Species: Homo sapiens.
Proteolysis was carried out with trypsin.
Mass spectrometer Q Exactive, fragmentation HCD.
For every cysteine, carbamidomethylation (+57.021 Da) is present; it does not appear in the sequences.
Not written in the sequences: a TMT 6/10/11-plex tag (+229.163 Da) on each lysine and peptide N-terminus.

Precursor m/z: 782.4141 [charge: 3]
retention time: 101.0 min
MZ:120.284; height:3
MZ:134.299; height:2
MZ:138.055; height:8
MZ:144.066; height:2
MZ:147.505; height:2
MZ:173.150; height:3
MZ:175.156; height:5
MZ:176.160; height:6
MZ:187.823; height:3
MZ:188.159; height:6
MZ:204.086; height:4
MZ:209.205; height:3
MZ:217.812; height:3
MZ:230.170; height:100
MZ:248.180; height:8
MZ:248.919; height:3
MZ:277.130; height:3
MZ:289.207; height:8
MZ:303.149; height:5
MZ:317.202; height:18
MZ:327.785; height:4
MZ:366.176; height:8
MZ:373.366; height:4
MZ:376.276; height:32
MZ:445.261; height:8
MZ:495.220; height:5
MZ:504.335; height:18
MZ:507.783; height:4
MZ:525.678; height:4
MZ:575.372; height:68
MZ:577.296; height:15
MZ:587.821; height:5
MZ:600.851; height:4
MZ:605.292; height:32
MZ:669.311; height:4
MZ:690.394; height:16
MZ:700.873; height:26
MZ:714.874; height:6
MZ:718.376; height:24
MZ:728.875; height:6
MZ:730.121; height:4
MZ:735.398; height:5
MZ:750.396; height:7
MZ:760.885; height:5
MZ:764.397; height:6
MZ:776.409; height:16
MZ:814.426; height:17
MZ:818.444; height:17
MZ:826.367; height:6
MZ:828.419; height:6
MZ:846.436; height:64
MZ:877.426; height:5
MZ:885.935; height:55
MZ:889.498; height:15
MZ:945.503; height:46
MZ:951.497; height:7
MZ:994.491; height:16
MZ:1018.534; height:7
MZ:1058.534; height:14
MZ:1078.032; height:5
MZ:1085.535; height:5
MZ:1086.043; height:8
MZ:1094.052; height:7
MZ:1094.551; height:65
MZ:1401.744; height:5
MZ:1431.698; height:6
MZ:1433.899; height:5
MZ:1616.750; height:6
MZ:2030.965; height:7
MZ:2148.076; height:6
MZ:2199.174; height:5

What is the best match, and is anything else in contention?
SQCLQVPEREAQDAQK
Conf.: secure
Not ruled out: n/a

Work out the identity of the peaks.
230.170 -> cleaved tag, 289.207 -> a1, 317.202 -> b1, 376.276 -> y1, 445.261 -> b2, 504.335 -> y2, 575.372 -> y3, 577.296 -> a3, 587.821 -> y8^2, 605.292 -> b3, 690.394 -> y4, 700.873 -> y10^2, 718.376 -> b4, 728.875 -> b10^2, 750.396 -> y11^2, 764.397 -> b11^2, 776.409 -> precursor-18^3, 814.426 -> y12^2, 818.444 -> a5, 828.419 -> b12^2, 846.436 -> b5, 877.426 -> b13-17^2, 885.935 -> b13^2, 889.498 -> y6, 945.503 -> b6, 1018.534 -> y7

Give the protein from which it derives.
Programmed cell death protein 2-like (PDCD2L, Q9BRP1), residues 98 to 113.

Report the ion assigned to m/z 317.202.
m/z 317.202: b1, the first residue (S), charge 1+.

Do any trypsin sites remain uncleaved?
1: after R9.